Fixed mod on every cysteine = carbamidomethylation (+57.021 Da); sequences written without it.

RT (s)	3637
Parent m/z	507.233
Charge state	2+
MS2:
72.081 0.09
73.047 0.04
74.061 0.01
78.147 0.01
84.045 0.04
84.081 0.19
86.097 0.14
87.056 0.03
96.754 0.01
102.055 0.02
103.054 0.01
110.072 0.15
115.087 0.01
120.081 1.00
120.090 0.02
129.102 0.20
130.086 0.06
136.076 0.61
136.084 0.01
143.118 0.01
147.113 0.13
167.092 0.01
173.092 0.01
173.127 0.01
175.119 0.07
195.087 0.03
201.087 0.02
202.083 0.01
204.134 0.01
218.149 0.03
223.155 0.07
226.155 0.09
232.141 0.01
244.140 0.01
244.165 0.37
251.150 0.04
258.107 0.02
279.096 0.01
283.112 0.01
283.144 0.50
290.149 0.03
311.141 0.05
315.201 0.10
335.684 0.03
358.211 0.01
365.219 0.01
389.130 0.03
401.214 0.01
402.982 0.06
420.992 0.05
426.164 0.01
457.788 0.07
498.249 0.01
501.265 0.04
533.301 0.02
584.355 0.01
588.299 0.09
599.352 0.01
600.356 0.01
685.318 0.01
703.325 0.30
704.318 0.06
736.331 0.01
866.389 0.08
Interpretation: FYDSGEAPK 0.99
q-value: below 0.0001
From protein: Nucleolar protein 56 (TRIADDRAFT_28215, B3S2U4)
Position in protein: 407-415
Measured neutral mass: 1012.451 Da
Matched peaks: 84.045 is immonium E-H2O | 84.081 is immonium K-NH3 | 102.055 is immonium E | 120.081 is immonium F | 129.102 is y1-H2O | 130.086 is y1-NH3 | 136.076 is immonium Y | 147.113 is y1 | 173.092 is int. EA-CO | 201.087 is int. EA | 226.155 is y2-H2O | 244.165 is y2 | 258.107 is int. GEA | 279.096 is int. YD | 283.144 is a2 | 311.141 is b2 | 315.201 is y3 | 389.130 is int. DSGE | 426.164 is b3 | 501.265 is y5 | 588.299 is y6 | 685.318 is y7-H2O | 703.325 is y7 | 866.389 is y8

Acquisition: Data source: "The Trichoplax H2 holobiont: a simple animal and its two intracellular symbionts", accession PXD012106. The sample material stems from Trichoplax sp. H2. Experimental condition: material: whole animals. Protein digestion was performed with trypsin. Which instrument and fragmentation? Q Exactive and HCD.